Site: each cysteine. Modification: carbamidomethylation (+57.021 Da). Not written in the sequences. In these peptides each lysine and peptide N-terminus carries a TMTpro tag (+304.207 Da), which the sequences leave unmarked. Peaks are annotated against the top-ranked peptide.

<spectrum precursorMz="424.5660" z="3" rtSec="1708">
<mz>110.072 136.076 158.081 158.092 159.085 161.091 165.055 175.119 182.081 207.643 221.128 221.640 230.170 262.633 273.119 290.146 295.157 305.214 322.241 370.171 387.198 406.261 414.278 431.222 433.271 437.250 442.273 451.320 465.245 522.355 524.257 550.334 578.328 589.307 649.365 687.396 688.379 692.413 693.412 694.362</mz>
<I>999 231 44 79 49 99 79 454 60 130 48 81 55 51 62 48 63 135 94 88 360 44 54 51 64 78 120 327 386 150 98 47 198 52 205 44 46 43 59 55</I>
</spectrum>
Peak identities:
imm. H: 110.07
y1+: 175.12
b1+: 465.25
y3+: 387.20
b3+: 649.37
b2+: 578.33
cleaved tag: 305.21
y4+: 524.26
y3-NH3+: 370.17
y1-NH3+: 158.09
a1+: 437.25
y2-NH3+: 273.12
y6+: 694.36
y4++: 262.63
y2+: 290.15
a2+: 550.33
Suggested sequence: CLAVHPDR (99%)
Mods: only the fixed ones; Formula: C48[13C]7H91N15[15N]2O15S; Protein match: Echinoderm microtubule-associated protein-like 1 (EML1, O00423); Residues: 276-283; Species: Homo sapiens; Measured neutral mass: 1270.676 Da; Order not shown by the fragments: none

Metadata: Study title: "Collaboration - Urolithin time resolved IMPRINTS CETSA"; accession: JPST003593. This one is from Homo sapiens. Time-resolved IMPRINTS-CETSA was used to profile changes in protein thermal stability and abundance in HEK293 cells treated with urolithin. Cells from three biological replicates treated with DMSO or urolithin for 30 min, 2 h, 6 h and 12 h were heated and multiplexed with TMT16 labels, and each multiplex was fractionated before LC-MS. The sample: strain: HEK293; material: cells; fraction: 8. Enzymatic digestion was performed using trypsin. Acquisition details: instrument Q Exactive, fragmentation HCD.